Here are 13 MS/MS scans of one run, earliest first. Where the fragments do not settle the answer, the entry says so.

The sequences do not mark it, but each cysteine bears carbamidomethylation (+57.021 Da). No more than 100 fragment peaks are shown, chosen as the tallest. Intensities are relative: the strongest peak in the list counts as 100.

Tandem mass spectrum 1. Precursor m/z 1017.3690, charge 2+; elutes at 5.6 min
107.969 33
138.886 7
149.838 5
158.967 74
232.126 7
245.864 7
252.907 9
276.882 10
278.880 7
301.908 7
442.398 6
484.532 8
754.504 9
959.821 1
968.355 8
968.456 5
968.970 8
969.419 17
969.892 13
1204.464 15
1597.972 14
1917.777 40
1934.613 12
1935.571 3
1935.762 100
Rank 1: MEEAEGS[+79.9663]PEET[+79.9663]KDFM[+15.9949]K
Match confidence: 25%
Other candidates: M[+15.9949]EEAEGS[+79.9663]PEET[+79.9663]KDFMK (confidence 15%)
These differ only in where the modification sits.
Neutral mass: 2032.723 Da
Fragment annotation under the best match:
prec-H3PO4(2+): 968.355

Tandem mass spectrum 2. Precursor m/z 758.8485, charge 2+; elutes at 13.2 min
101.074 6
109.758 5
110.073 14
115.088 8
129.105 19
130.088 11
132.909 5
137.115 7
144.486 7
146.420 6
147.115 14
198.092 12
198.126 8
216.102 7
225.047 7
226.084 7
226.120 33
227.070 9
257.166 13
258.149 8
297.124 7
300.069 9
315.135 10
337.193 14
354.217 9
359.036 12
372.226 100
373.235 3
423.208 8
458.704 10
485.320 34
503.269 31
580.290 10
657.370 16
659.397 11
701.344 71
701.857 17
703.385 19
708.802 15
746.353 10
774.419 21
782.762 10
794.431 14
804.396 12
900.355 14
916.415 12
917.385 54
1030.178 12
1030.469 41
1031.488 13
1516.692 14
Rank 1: QDAQS[+79.9663]LHGDIPQK
Match confidence: 90%
Precursor error: +7.0 ppm | Explained intensity: 37% | Bond coverage: 6 of 12 | Source protein: Nucleolar RNA helicase 2 (Ddx21, Q9JIK5) | Residues: 534-546 | Neutral mass: 1515.682 Da
Fragment annotation:
a1: 101.074
H immonium: 110.073
y1-H2O: 129.105
y1-NH3: 130.088
y1: 147.115
a2: 216.102
b2-H2O: 226.084
b2-NH3: 227.070
y2-H2O: 257.166
y2-NH3: 258.149
b3-H2O: 297.124
b3: 315.135
y3-H2O: 354.217
y3: 372.226
internal-LHGD: 423.208
y4: 485.320
y6: 657.370
y7: 794.431

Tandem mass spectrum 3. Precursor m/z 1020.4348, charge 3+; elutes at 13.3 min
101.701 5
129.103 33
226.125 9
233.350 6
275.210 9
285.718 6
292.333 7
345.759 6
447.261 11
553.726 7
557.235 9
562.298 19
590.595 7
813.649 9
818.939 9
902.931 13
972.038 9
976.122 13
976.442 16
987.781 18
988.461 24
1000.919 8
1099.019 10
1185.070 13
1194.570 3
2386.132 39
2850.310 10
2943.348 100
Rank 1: no reliable match
Neutral mass: 3058.283 Da

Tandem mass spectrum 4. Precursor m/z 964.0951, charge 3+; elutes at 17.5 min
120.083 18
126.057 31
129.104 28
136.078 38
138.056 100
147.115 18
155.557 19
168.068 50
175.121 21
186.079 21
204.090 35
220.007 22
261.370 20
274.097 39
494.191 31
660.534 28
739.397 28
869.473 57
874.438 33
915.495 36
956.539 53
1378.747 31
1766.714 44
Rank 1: unidentified
Neutral mass: 2889.263 Da

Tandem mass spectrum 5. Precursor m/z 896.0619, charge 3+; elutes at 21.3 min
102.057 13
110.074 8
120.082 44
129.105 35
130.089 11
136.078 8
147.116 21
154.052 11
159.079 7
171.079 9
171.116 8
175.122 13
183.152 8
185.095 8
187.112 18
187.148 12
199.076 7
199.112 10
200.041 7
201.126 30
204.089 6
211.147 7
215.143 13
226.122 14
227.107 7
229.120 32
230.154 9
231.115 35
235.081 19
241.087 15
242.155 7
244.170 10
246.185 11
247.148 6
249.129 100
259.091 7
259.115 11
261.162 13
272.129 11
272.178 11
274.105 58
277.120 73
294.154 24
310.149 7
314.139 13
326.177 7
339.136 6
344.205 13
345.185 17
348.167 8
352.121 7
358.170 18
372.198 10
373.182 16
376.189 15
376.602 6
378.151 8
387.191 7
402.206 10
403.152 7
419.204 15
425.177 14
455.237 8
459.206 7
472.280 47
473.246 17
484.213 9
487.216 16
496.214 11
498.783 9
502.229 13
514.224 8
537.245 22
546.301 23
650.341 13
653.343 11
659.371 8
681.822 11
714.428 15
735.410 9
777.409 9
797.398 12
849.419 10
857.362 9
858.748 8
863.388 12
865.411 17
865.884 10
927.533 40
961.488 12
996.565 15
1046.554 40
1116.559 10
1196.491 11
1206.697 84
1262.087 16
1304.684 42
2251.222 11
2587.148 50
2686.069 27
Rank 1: unidentified
Neutral mass: 2685.164 Da

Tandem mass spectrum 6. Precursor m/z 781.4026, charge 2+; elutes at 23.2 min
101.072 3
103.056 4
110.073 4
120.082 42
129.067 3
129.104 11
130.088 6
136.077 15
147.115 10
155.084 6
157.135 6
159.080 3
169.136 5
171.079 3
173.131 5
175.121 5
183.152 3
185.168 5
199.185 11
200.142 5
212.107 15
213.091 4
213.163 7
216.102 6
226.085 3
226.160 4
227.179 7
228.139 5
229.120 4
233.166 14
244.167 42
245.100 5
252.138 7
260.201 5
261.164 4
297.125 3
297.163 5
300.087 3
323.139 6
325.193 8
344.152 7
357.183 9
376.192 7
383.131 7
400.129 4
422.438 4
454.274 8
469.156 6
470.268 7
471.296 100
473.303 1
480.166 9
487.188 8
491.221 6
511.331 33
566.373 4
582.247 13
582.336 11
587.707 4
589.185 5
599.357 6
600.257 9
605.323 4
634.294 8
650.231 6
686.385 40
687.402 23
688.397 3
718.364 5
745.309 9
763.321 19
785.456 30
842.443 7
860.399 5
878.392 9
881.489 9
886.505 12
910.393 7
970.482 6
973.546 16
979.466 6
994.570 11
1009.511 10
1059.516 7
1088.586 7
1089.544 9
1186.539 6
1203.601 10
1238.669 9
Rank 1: ILNELS[+79.9663]SDVPGIPK
Match confidence: 65%
Other candidates: ILNELSS[+79.9663]DVPGIPK (confidence 20%)
These differ only in where the modification sits.
Source protein: cAMP-responsive element modulator (Crem, P27699) | Residues: 137-150 | Neutral mass: 1560.791 Da
Fragment annotation under the best match:
y1-H2O: 129.104
y1-NH3: 130.088
y1: 147.115
a2: 199.185
y2-H2O: 226.160
b2: 227.179
y2: 244.167
b4: 470.268
y5: 511.331
y9-H3PO4: 881.489
y9: 979.466
y10-H3PO4: 994.570

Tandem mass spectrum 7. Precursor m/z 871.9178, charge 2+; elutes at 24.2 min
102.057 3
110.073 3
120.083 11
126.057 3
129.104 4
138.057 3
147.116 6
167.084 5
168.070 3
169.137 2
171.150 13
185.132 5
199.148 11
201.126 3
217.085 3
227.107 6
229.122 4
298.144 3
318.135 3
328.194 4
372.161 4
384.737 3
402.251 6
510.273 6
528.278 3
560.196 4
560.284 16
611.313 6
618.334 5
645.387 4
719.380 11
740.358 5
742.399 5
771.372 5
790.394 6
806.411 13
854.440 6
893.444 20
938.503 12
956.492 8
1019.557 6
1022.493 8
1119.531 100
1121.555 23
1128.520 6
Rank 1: not identified
Neutral mass: 1741.821 Da

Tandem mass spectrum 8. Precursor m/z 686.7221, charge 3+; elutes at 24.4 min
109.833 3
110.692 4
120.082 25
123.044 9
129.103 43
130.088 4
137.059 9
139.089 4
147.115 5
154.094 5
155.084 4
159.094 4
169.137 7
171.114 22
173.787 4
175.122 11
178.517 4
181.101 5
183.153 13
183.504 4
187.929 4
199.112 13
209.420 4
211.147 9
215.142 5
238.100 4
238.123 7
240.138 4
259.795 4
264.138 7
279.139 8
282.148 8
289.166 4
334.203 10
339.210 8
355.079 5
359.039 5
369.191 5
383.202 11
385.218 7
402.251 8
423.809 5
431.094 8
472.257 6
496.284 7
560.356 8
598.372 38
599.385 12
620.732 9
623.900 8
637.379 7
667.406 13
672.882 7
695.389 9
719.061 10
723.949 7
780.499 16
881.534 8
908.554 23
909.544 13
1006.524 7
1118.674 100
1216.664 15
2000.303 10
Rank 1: TPTTLSIKPLGAIS[+79.9663]PVLNR
Match confidence: 99%
Precursor error: +7.7 ppm | Explained intensity: 46% | Bond coverage: 8 of 18 | Source protein: PDZ domain-containing protein 8 (Pdzd8, B9EJ80) | Residues: 519-537 | Neutral mass: 2057.144 Da
Fragment annotation:
a2: 171.114
y1: 175.122
b2-H2O: 181.101
b2: 199.112
b3-H2O: 282.148
y2: 289.166
y6-H3PO4(2+): 334.203
internal-PLGA: 339.210
b4-H2O: 383.202
y3: 402.251
b5-H2O: 496.284
y5: 598.372
y12-H3PO4(2+): 623.900
y12(2+): 672.882
y14-H3PO4(2+): 723.949
y15-H3PO4(2+): 780.499
y17-H3PO4(2+): 881.534
y9: 1006.524
y11-H3PO4: 1118.674
y11: 1216.664

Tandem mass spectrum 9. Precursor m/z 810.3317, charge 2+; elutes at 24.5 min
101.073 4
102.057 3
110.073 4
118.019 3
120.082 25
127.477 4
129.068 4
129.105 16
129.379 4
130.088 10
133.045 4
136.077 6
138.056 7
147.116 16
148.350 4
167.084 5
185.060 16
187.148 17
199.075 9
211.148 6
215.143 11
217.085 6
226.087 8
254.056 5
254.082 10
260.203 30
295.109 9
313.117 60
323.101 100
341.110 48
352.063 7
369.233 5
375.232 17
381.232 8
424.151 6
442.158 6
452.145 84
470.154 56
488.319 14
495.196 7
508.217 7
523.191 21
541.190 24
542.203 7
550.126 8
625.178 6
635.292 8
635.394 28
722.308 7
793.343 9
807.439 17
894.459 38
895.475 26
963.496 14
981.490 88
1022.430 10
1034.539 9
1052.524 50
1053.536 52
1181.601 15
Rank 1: no confident match
Neutral mass: 1618.649 Da

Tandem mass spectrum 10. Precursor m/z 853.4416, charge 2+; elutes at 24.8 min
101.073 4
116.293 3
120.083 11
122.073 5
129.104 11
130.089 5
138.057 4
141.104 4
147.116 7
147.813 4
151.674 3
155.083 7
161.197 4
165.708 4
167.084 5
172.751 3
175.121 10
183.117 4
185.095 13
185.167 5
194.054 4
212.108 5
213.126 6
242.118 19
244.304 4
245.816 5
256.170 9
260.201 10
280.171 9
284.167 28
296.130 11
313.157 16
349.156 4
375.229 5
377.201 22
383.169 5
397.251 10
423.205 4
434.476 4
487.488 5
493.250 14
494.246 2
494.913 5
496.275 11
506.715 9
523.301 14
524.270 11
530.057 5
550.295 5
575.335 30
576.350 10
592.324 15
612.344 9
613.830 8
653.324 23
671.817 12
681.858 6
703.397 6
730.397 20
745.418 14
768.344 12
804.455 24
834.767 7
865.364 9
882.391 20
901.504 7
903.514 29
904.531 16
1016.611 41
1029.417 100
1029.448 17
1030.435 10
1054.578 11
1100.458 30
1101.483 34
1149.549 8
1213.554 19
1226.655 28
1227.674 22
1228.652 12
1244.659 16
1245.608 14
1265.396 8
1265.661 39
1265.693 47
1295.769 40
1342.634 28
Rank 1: [+42.0106]-AQAPT[+79.9663]VIVTQPGFVR
Match confidence: 95%
Precursor error: +5.1 ppm | Explained intensity: 22% | Bond coverage: 7 of 14 | Source protein: Placenta-specific gene 8 protein (Plac8, Q9JI48) | Residues: 2-16 | Neutral mass: 1704.869 Da
Fragment annotation:
Q immonium: 101.073
F immonium: 120.083
y1: 175.121
b2: 242.118
b3-NH3: 296.130
b3: 313.157
b5-H3PO4: 493.250
y5: 575.335
y6: 703.397
prec-H3PO4(2+): 804.455
y8: 903.514
y9: 1016.611
y12-H3PO4: 1295.769

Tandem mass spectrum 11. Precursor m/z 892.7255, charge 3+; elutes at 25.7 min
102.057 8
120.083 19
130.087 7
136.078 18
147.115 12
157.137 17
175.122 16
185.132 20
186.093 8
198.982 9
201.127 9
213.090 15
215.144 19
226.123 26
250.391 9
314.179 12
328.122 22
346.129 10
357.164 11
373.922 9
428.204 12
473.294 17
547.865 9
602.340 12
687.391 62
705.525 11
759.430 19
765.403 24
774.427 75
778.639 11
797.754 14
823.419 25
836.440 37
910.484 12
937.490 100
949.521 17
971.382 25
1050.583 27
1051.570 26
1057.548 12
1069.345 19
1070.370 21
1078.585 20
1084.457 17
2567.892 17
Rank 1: LENEGS[+79.9663]DEDIETDVLYSPQMALK
Match confidence: 90%
Precursor error: -0.5 ppm | Explained intensity: 45% | Bond coverage: 6 of 22 | Source protein: Protein O-GlcNAcase (Oga, Q9EQQ9) | Residues: 359-381 | Neutral mass: 2675.155 Da
Fragment annotation:
E immonium: 102.057
y1-NH3: 130.087
Y immonium: 136.078
y1: 147.115
a2: 215.144
internal-ETD: 346.129
internal-PQM: 357.164
y6: 687.391
y7: 774.427
y8: 937.490
b9-H3PO4: 971.382
y9: 1050.583
b9: 1069.345
b10-H3PO4: 1084.457

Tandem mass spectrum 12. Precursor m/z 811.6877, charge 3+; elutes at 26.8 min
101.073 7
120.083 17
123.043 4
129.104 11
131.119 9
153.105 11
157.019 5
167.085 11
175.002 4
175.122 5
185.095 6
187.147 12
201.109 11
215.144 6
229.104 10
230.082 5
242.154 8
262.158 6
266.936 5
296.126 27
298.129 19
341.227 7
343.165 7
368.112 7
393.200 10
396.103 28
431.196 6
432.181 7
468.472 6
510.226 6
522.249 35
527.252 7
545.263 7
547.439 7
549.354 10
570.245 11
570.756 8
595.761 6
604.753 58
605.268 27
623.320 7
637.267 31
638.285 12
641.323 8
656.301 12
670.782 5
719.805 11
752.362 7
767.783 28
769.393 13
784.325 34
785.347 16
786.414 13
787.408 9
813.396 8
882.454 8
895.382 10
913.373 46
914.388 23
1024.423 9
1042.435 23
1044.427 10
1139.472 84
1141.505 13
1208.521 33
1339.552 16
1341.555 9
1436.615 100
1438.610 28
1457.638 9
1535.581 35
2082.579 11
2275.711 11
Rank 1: LQTTDNLLPMS[+79.9663]PEEFDEMSR
Match confidence: 99%
Precursor error: +5.6 ppm | Explained intensity: 57% | Bond coverage: 12 of 19 | Source protein: Signal transducer and activator of transcription 1 (Stat1, P42225) | Residues: 717-736 | Neutral mass: 2432.041 Da
Fragment annotation:
Q immonium: 101.073
F immonium: 120.083
y1: 175.122
b2: 242.154
y2: 262.158
internal-DNL: 343.165
y3: 393.200
internal-PMS[+79.9663]: 396.103
internal-TTDN: 432.181
y4: 522.249
y9(2+): 570.245
y10-H3PO4(2+): 604.753
y5: 637.267
b6-NH3: 656.301
y12(2+): 767.783
b7-NH3: 769.393
y6: 784.325
b7: 786.414
b8-NH3: 882.454
y7-H2O: 895.382
y7: 913.373
y8-H2O: 1024.423
y8: 1042.435
y9: 1139.472
y10-H3PO4: 1208.521
y11-H3PO4: 1339.552
y12-H3PO4: 1436.615

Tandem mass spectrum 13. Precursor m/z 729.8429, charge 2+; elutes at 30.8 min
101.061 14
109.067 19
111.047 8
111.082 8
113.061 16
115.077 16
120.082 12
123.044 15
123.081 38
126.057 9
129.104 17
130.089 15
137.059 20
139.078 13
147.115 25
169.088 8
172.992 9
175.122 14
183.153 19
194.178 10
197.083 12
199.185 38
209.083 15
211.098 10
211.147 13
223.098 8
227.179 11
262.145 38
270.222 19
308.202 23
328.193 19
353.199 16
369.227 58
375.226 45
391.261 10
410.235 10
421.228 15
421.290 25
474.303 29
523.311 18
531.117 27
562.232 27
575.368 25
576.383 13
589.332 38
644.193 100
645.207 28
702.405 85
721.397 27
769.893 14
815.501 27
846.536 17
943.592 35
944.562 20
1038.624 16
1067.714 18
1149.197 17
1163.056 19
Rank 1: unknown
Neutral mass: 1457.671 Da

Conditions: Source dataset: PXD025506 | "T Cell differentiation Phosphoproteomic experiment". Sample species: Mus musculus. The study asks how T cell receptor, TGF-beta receptor and IL-6 receptor signals combine to shape early kinase signalling during regulatory T cell versus Th17 induction. D10.G4.1 mouse CD4+ T cells were left unactivated or stimulated for 10 min with combinations of CD3/CD28 beads, TGF-beta1 and IL-6 (four biological replicates), and phosphopeptides were quantified label-free. Cells lysed in SDS, S-trap digestion with trypsin, C18 desalting, Fe-NTA phosphopeptide enrichment on AssayMAP Bravo; nanoACQUITY C18 100-min gradient, Q Exactive positive mode DDA, PEAKS label-free quantitation. Sample conditions: strain: D10.G4.1 T cell line; material: CD4+ T cells; time: 10 min; medium: RPMI 1640 with 10% fetal bovine serum and IL-2; extract: Fe-NTA phosphopeptide enrichment of tryptic digest. Digest: trypsin. The peptides were measured on Q Exactive HF.